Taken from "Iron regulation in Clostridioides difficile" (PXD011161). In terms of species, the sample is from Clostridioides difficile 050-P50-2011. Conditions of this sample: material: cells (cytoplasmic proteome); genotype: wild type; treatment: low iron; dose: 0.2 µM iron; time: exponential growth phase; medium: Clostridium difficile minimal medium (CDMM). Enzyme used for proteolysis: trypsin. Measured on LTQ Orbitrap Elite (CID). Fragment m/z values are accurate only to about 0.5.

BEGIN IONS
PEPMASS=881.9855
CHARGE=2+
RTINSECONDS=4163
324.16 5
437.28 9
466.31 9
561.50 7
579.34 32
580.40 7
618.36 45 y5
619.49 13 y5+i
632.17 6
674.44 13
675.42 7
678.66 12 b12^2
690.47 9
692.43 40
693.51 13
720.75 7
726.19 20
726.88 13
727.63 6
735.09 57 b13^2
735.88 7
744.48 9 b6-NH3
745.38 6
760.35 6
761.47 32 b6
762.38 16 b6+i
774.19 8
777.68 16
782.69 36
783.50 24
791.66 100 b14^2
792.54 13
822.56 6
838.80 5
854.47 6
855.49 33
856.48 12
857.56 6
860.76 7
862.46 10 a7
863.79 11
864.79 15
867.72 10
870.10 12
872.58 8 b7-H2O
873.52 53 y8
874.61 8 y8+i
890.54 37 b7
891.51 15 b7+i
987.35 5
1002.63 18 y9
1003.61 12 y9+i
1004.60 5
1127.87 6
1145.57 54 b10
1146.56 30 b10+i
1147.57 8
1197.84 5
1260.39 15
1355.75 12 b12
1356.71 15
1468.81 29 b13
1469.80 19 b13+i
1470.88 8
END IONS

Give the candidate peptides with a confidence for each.
KIYENIEPGTPIILY
Assignment confidence: very strong, 99%

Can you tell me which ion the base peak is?
The peak at m/z 791.66 is the ion b14^2, which here means the first 14 residues (KIYENIEPGTPIIL), charge 2+.

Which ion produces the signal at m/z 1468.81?
mz=1468.81; ion=b13; description=the first 13 residues (KIYENIEPGTPII), charge 1+

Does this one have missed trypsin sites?
Missed sites: 1, after K1.

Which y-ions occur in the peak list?
y5, y8 and y9.